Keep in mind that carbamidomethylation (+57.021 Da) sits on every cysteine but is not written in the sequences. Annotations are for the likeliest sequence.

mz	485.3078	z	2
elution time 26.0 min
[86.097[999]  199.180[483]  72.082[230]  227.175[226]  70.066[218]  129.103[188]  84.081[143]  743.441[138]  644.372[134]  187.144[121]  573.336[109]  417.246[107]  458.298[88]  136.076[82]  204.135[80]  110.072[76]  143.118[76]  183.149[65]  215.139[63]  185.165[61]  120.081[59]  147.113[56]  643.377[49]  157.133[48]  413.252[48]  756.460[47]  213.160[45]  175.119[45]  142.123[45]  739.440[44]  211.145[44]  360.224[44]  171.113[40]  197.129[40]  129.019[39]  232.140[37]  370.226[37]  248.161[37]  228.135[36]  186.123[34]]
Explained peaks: 147.113 (y1 +K), 204.135 (y2 +G), 360.224 (y4 +GV), 417.246 (y5 +G), 573.336 (y7 +GV), 644.372 (y8 +A), 743.441 (y9 +V), 227.175 (b2 +LI), 129.103 (y1-18), 186.123 (y2-18), 199.180 (a2), 143.118 (internal VA-28), 171.113 (internal VA), 185.165 (internal IV-28), 213.160 (internal IV), 228.135 (internal VAG), 72.082 (imm(V)), 84.081 (imm(K-17)), 86.097 (imm(L/I))
Candidate: LIVAGVGGVGK
Chance of being right: 0.99
PTMs: none
Monoisotopic mass: 968.6019 Da
Bonds covered: 7 of 10
Protein's organism: Echinococcus multilocularis
Order not fixed by the main ion series: G5-V6, G8-V9

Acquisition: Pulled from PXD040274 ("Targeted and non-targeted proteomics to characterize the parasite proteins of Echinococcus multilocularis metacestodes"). Source organism: Echinococcus multilocularis. Conditions of this sample: material: metacestode vesicle tissue; method: nanoLC C18, Q Exactive, data-dependent label-free. The protease used was trypsin. Fragmentation mode: HCD.